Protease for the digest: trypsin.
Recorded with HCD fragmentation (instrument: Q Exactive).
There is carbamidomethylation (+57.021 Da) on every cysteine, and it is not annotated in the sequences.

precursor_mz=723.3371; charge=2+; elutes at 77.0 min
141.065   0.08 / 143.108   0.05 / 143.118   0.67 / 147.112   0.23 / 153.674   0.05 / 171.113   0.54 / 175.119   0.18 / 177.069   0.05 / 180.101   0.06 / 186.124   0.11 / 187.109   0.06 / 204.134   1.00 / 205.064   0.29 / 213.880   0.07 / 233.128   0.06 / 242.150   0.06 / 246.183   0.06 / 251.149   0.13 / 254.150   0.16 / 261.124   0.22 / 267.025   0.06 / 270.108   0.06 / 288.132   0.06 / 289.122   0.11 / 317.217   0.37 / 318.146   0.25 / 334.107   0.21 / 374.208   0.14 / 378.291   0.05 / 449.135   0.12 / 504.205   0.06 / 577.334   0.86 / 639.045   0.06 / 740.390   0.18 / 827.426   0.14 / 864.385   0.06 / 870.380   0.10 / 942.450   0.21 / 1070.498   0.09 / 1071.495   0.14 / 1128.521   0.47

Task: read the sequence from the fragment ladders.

The precursor appears at m/z 723.3371 with charge 2+; its neutral mass is 1444.660 Da.

y series, read from the C-terminus, beginning at water plus a proton (19.018):
y1 147.112: +128.094 = K
y2 204.134: +57.022 = G
y3 317.217: +113.083 = L/I
y5 577.334: +260.117 = a gap, perhaps L/I + M(+15.99), or P + Y
y6 740.390: +163.056 = Y
y7 827.426: +87.036 = S
y8 942.450: +115.024 = D
y9 1071.495: +129.045 = E
y10 1128.521: +57.026 = G
End of the y ladder to MH+: 317.15 = a gap of unknown composition

We read the b series from the N-terminus, starting from a proton (1.007):
b2 171.113: +170.106 = a gap, perhaps A + V, or G + L/I
b3 318.146: +147.033 = M(+15.99)
b5 504.205: +186.059 = a gap, perhaps A + D, or E + G

Reading, N- to C-terminus: <170.106>M[+15.9949]GEDSY<260.117>LGK (unresolved stretches are given as masses). Each L may be isoleucine.

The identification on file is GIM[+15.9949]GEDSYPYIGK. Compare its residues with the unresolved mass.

GI weighs 170.106, for the gap of 170.106.
PY weighs 260.116, for the gap of 260.117.
Total: 1444.654 Da calculated, 1444.660 Da from the precursor.

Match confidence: confident
Labelled peaks:
y2	204.134
y5	577.334
a2	143.118
b2	171.113
y10	1128.521
y3	317.217
internal-M[+15.9949]G	205.064
b3	318.146
y1	147.112
internal-IM[+15.9949]	261.124
y8	942.450
internal-M[+15.9949]GE	334.107
y6	740.390
b3-CH4SO	254.150
y7	827.426
internal-PYI	374.208
y9	1071.495
internal-M[+15.9949]GED	449.135
y2-H2O	186.124
b5	504.205
y2-NH3	187.109
internal-M[+15.9949]G-CO	177.069